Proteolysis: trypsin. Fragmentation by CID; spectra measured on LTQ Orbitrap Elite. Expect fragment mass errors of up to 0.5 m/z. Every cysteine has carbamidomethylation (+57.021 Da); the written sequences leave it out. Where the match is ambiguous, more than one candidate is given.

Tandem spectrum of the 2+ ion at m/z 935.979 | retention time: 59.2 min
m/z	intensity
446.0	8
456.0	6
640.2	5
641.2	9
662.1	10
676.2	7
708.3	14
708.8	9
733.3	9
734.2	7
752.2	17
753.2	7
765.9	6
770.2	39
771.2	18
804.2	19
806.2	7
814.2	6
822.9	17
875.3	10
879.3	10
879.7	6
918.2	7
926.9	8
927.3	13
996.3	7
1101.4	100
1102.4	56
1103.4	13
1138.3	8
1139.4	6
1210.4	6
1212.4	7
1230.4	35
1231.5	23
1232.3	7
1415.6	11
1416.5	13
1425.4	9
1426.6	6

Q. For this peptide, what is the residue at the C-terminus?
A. Lysine [K].

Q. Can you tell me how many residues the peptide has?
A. The peptide has 17 residues.

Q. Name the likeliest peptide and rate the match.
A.
- ILNDGKEPEAAASEWLK: firm, 99%

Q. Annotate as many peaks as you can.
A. 446.0 y3, 456.0 b4, 641.2 b6, 662.1 y5, 708.3 y13²⁺, 733.3 y6, 752.2 b7-H2O, 765.9 y14²⁺, 770.2 b7, 771.2 b7+i, 804.2 y7, 806.2 b15²⁺, 822.9 y15²⁺, 875.3 y8, 879.3 y16²⁺, 926.9 precursor-H2O²⁺, 996.3 b9, 1101.4 y10, 1102.4 y10+i, 1138.3 b11, 1139.4 b11+i, 1212.4 y11-H2O, 1230.4 y11, 1231.5 y11+i, 1415.6 y13, 1425.4 b14, 1426.6 b14+i

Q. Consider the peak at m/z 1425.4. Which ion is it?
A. The ion b14 accounts for m/z 1425.4: the first 14 residues (ILNDGKEPEAAASE), charge 1+.

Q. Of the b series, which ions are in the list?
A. b4, b6, b7, b9, b11, b14 and b15.

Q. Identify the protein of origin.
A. Glycine/betaine ABC transporter substrate-binding protein (A4U53_02535, A0A179BQW5, Rhizobium leguminosarum), residues 270 to 286; the same sequence is also encoded elsewhere (other genes: 14).